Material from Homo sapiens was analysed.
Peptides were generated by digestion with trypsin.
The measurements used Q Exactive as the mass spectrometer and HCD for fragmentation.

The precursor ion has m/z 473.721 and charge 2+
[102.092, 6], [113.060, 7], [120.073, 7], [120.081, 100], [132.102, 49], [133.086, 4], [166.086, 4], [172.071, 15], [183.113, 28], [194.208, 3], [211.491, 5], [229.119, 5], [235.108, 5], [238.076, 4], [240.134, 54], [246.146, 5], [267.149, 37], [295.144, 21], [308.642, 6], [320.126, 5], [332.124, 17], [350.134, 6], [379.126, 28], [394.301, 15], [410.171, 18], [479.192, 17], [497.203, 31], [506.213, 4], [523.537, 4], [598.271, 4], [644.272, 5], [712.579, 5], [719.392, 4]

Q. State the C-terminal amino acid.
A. Leucine or isoleucine (L/I)

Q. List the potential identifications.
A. FFDSFGNL
Confidence: almost certain, 99%

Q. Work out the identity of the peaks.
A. 120.08 [imm F]; 132.10 [y1]; 267.15 [a2]; 497.20 [b4]; 295.14 [b2]; 410.17 [b3]; 479.19 [b4-H2O]; 332.12 [int(FDS-H2O)]; 172.07 [int(GN)]; 350.13 [int(FDS)]; 246.15 [y2]; 644.27 [b5]; 235.11 [int(SF)]; 229.12 [y2-NH3]

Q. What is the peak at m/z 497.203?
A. What appears at m/z 497.203 is b4, namely the first 4 residues (FFDS), charge 1+.

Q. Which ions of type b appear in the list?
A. b2, b3, b4 and b5.

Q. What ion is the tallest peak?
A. m/z 120.081, ion imm F, the immonium ion of phenylalanine.